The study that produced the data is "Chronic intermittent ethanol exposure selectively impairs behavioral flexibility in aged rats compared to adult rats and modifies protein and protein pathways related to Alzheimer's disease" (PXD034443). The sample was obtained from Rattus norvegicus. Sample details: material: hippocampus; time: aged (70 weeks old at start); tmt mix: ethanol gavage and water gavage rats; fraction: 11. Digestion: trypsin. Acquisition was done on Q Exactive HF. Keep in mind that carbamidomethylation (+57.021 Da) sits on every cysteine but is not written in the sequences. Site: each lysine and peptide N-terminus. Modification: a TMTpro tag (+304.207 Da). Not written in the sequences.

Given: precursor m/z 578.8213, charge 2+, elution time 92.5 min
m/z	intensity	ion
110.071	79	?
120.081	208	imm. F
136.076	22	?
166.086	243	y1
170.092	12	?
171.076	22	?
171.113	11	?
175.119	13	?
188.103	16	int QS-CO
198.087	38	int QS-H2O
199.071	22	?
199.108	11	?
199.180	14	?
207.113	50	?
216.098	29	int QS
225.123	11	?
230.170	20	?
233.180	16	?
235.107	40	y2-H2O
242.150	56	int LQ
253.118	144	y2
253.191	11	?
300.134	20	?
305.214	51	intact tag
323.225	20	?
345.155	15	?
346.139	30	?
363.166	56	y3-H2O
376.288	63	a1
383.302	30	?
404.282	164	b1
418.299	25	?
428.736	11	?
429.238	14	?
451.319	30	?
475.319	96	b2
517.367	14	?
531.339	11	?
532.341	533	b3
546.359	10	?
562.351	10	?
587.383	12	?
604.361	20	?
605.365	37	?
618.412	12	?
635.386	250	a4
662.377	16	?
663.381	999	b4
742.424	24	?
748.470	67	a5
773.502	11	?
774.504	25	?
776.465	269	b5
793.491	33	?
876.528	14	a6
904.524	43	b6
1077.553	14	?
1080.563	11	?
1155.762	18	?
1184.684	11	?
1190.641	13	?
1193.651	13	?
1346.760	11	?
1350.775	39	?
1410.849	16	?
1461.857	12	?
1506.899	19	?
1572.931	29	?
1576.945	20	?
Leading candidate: VAGMLQSF - very strong, 99%
Elemental formula: C46[13C]7H86N10[15N]2O14S
Precursor error: -0.2 ppm
Bond coverage: 7 of 7
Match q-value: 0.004
Protein match: NADH-ubiquinone oxidoreductase 75 kDa subunit, mitochondrial (Ndufs1, Q66HF1)
Taxon: Rattus norvegicus
Measured neutral mass: 1155.628 Da
Termini: one end was not made by the enzyme